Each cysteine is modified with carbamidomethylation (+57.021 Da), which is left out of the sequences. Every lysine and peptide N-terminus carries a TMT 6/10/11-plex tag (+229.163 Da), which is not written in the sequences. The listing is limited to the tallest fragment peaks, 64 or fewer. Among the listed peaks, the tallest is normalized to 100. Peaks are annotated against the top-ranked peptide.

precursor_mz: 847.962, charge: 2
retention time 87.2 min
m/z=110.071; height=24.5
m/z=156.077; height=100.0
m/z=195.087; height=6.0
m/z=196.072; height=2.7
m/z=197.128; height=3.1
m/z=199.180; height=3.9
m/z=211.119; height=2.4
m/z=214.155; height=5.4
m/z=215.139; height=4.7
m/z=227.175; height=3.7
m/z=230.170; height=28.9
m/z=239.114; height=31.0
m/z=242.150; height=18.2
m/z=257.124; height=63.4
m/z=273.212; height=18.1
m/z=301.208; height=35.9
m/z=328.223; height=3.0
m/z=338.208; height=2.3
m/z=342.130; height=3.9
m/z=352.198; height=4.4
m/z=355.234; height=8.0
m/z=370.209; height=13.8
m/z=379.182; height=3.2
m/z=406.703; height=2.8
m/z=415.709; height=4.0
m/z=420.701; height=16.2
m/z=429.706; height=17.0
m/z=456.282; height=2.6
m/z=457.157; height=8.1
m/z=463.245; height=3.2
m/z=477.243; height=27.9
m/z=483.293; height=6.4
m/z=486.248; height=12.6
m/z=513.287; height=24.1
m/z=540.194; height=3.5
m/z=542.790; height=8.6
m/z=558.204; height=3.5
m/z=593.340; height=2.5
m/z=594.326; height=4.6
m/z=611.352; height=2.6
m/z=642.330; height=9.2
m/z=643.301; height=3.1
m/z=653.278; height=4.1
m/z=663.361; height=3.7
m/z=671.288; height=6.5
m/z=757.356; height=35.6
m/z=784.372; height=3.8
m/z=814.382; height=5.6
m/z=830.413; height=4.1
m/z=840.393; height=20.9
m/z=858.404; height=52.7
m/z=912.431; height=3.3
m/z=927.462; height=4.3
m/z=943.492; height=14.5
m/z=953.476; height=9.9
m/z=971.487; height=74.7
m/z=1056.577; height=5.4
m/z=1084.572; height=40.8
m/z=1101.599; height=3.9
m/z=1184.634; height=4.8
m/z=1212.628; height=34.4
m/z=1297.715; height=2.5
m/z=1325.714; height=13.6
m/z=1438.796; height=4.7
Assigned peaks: y1 = 156.077; y2 = 257.124; y3 = 370.209; y4 = 483.293; y5 = 611.352; b1 = 301.208; b3 = 513.287; b4 = 642.330; b5 = 757.356; b6 = 858.404; b7 = 971.487; b8 = 1084.572; b9 = 1212.628; b10 = 1325.714; b11 = 1438.796; y2-H2O = 239.114; y3-H2O = 352.198; y5-H2O = 593.340; y5-NH3 = 594.326; b6-H2O = 840.393; b7-H2O = 953.476; a1 = 273.212; a6 = 830.413; a7 = 943.492; a8 = 1056.577; a9 = 1184.634; a10 = 1297.715; internal TL-H2O = 197.128; internal LI-CO = 199.180; internal IQ-CO = 214.155; internal TL = 215.139; internal LI = 227.175; internal IQ = 242.150; internal TLI = 328.223; internal PDE = 342.130; internal LIQ = 355.234; internal TLIQ = 456.282; internal PDED = 457.157; internal PDEDT = 558.204; internal PDEDTL = 671.288; imm. H = 110.071; cleaved tag = 230.170
Ranked matches:
1. APDEDTLIQLLTH [confident]
Molecular formula: C72[13C]4H124N17[15N]O25
Explained intensity: 84%
Bonds covered: 11 of 12
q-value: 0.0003
Taxon: Mus musculus
Specificity: one end was not made by the enzyme
Order not fixed by the main ion series: P2-D3

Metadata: Species listed for the study: Homo sapiens and Mus musculus. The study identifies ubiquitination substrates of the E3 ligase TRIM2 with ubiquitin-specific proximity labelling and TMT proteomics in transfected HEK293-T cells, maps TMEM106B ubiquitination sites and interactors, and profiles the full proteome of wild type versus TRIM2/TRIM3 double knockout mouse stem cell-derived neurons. Conditions of this sample: method: TMT isobaric labelling, high pH reversed-phase fractionation, nanoLC-MS/MS DDA; fraction: fraction 11. The protease used was trypsin. Acquired with HCD fragmentation.